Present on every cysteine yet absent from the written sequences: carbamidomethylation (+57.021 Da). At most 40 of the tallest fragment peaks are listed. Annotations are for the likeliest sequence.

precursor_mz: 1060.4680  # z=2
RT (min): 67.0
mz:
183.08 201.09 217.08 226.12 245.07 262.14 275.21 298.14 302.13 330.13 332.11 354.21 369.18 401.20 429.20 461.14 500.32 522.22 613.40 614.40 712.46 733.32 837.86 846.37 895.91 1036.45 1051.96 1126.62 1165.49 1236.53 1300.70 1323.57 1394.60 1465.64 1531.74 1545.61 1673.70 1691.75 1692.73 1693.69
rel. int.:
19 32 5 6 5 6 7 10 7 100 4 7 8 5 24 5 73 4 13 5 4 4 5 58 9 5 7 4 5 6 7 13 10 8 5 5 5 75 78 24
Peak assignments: {"275.21": "y2+ +KK", "500.32": "y4+ +PQ", "613.40": "y5+ +I", "712.46": "y6+ +V", "1126.62": "y10+", "1300.70": "y12+ +SS", "217.08": "b2+ +SE", "332.11": "b3+ +D", "461.14": "b4+ +E", "1051.96": "precursor-NH3++"}
Plausible peptides:
1. SEDEEDDSSGEEVVIPQKK 0.90
Modifications: none; Elemental formula: C86H138N22O40; Monoisotopic mass: 2118.9441 Da; Observed mass: 2118.921 Da; Cleavage: one end was not made by the enzyme

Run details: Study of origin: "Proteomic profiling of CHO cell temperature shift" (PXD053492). The biological source of the sample is Cricetulus griseus. Cells were lysed in RIPA buffer with sonication, then digested with trypsin by semi-automated SP3. Peptides were separated by nano C18 reversed-phase LC with a 150 min gradient and analysed by Orbitrap DDA (top 20 HCD) in positive mode. For digestion, trypsin was used. Peptides were fragmented with HCD and the spectra were recorded on Orbitrap Eclipse.